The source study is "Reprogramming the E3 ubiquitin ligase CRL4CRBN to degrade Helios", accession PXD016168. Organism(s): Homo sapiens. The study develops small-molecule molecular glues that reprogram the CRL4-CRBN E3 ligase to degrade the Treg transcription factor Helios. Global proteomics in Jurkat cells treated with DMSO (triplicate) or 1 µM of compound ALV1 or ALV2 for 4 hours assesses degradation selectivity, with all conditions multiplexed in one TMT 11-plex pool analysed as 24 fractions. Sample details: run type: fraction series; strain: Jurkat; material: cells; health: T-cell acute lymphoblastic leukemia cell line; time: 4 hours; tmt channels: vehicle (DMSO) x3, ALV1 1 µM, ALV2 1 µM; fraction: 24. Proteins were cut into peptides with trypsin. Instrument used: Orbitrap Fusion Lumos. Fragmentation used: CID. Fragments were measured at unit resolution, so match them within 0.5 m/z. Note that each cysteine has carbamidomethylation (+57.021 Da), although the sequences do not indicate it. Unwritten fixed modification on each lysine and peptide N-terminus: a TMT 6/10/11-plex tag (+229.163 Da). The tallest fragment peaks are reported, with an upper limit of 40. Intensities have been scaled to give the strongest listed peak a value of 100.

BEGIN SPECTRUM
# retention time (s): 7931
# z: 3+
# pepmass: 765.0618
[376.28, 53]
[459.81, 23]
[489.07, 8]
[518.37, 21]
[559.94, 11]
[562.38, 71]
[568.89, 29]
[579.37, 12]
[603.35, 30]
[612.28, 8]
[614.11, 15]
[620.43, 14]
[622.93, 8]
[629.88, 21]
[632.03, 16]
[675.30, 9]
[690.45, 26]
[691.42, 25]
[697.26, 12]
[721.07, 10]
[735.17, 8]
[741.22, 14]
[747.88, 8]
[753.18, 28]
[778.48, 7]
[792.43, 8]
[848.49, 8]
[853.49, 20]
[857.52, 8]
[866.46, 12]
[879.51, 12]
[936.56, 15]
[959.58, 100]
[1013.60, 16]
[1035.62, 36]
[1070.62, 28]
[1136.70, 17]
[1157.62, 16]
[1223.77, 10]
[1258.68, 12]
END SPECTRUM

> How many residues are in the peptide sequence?
It contains 17 residues.

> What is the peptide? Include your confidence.
GYGLASTGVTSGCYQWK
Estimated confidence: 0.99
Also possible: none close

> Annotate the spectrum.
* 376.28 = y1
* 459.81 = b8-H2O^2+
* 518.37 = b9^2+
* 559.94 = b10-H2O^2+
* 562.38 = y2
* 568.89 = b10^2+
* 579.37 = y7^2+
* 603.35 = b11-H2O^2+ or b4-NH3
* 612.28 = b11^2+
* 620.43 = b4
* 629.88 = y8^2+
* 632.03 = b12-H2O^2+
* 690.45 = y3
* 721.07 = b13^2+
* 778.48 = b6
* 853.49 = y4
* 857.52 = b15-H2O^2+
* 866.46 = b15^2+
* 879.51 = b7
* 936.56 = b8
* 959.58 = b16^2+
* 1013.60 = y5
* 1035.62 = b9
* 1070.62 = y6
* 1136.70 = b10
* 1157.62 = y7
* 1223.77 = b11
* 1258.68 = y8

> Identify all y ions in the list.
y1, y2, y3, y4, y5, y6, y7 and y8.

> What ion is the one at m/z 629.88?
m/z 629.88 represents y8^2+, namely the last 8 residues (TSGCYQWK), charge 2+.

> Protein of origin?
Probable E3 ubiquitin-protein ligase HERC1 (HERC1, Q15751), residues 2059 to 2075.